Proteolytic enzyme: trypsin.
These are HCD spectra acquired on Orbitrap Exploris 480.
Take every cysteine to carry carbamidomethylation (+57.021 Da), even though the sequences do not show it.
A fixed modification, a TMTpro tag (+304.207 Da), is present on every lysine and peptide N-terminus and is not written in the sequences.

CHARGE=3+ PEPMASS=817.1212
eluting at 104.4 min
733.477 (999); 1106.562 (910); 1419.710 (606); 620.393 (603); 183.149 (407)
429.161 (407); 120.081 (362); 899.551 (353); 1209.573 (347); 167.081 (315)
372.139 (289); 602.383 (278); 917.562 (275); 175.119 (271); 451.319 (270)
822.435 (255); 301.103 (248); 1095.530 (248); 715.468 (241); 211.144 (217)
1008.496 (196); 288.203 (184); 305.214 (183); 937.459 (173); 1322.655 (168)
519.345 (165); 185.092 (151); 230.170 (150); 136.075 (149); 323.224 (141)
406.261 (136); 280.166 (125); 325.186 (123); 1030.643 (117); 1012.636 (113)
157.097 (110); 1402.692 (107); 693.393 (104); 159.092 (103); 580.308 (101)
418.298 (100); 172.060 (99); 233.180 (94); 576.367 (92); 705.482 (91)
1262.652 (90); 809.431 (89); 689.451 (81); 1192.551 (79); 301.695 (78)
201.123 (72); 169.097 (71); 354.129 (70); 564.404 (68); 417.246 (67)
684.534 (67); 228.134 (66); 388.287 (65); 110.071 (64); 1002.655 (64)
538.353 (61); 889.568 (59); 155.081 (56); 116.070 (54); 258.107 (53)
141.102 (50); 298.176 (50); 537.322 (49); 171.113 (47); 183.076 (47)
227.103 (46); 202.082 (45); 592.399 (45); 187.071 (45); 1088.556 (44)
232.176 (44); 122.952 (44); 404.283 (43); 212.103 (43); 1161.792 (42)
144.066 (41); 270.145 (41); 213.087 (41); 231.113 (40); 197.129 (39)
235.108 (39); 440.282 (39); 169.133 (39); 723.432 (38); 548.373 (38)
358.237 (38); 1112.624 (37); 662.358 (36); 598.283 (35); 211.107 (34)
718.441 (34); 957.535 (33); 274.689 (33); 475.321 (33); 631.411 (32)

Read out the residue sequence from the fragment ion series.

The 3+ precursor at m/z 817.1212 corresponds to a neutral mass of 2448.342 Da.

Here is the y series, read from the C-terminus and starting from water plus a proton (19.018):
y1 175.119: +156.101 = R
y2 288.203: +113.084 = L/I
y3 417.246: +129.043 = E
y4 580.308: +163.062 = Y
y5 693.393: +113.085 = L/I
y6 822.435: +129.042 = E
y7 937.459: +115.024 = D
y8 1008.496: +71.037 = A
y9 1095.530: +87.034 = S
y10 1209.573: +114.043 = N
y11 1322.655: +113.082 = L/I
y12 1419.710: +97.055 = P
From the last y ion to the whole peptide (MH+): 1029.64 = unidentified residues

The b series is read from the N-terminus and starts from a proton (1.007):
b1 406.261: +405.254 = T with the terminal +304.21
b2 519.345: +113.084 = L/I
b3 620.393: +101.048 = T
b4 733.477: +113.084 = L/I
b6 917.562: +184.085 = tentatively P + S, order unknown
b7 1030.643: +113.081 = L/I

Combined: TLTL[184.085 Da]LPLNSADELYELR. These steps give only the mass of each gap. Read L as L or I.

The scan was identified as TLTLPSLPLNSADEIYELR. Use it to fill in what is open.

PS weighs 184.085, for the gap of 184.085.
Calculated mass 2448.344 Da; observed 2448.342 Da.

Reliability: 0.99
Ion assignments:
136.075	imm. Y
157.097	internal PS-CO
167.081	internal PS-H2O
175.119	y1
183.149	internal LP-CO
185.092	internal PS
187.071	internal AD
201.123	internal SL
202.082	internal NS
211.144	internal LP
228.134	internal LN
280.166	internal LPS-H2O
288.203	y2
298.176	internal LPS
305.214	cleaved tag
325.186	internal PLN
406.261	b1
417.246	y3
519.345	b2
580.308	y4
592.399	a3
598.283	internal PLNSAD
602.383	b3-H2O
620.393	b3
693.393	y5
705.482	a4
715.468	b4-H2O
733.477	b4
822.435	y6
889.568	a6
899.551	b6-H2O
917.562	b6
937.459	y7
1002.655	a7
1008.496	y8
1012.636	b7-H2O
1030.643	b7
1095.530	y9
1192.551	y10-NH3
1209.573	y10
1322.655	y11
1402.692	y12-NH3
1419.710	y12